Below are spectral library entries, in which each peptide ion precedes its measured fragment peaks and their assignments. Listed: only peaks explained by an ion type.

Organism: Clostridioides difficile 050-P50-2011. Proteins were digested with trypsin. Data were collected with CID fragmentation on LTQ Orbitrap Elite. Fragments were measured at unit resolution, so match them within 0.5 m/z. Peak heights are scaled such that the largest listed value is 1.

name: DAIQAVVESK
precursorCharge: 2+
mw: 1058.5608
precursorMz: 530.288
peak_mz: [187.01,234.10,272.17,300.11,345.23,363.16,380.70,437.37,462.25,463.29,481.17,499.39,500.39,521.12,561.36,581.38,598.39,599.36,632.40,633.47,680.48,697.52,698.50,743.50,760.47,761.49,826.61,873.57,913.61]
abundance: [0.072,0.117,0.081,0.297,0.072,0.363,0.084,0.690,0.423,0.110,0.067,0.401,0.112,0.548,0.377,0.067,0.280,0.081,0.759,0.217,0.079,0.332,0.082,0.112,1.000,0.318,0.159,0.175,0.105]
label: ["b2","y2","a3","b3","y3-H2O","y3","y7++","y8++","y4","y4 isotope","b5-H2O","b5","b5 isotope","precursor-H2O++","y5","b6-NH3","b6","b6 isotope","y6","y6 isotope","b7-NH3","b7","b7 isotope","y7-NH3","y7","y7 isotope","b8","y8","b9"]
Probability correct: 0.99

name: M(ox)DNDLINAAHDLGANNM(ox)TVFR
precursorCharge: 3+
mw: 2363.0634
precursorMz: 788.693
peak_mz: [322.25,492.29,614.03,669.34,670.33,695.84,718.34,731.54,734.61,824.09,848.55,880.67,897.41,937.15,968.53,994.85,1022.20,1025.50,1026.51,1051.81,1109.36]
abundance: [0.093,0.113,0.222,0.102,0.119,0.115,0.100,0.246,0.150,0.748,0.168,1.000,0.300,0.428,0.119,0.384,0.148,0.304,0.120,0.613,0.379]
label: ["y2","b4","b11++","y5","b12++","y12++","b6","y13++","b14++","y15++","b16++","y16++","y7","y17++","y8","y18++","b19++","y9","y9 isotope","y19++","y20++"]
Probability correct: 0.99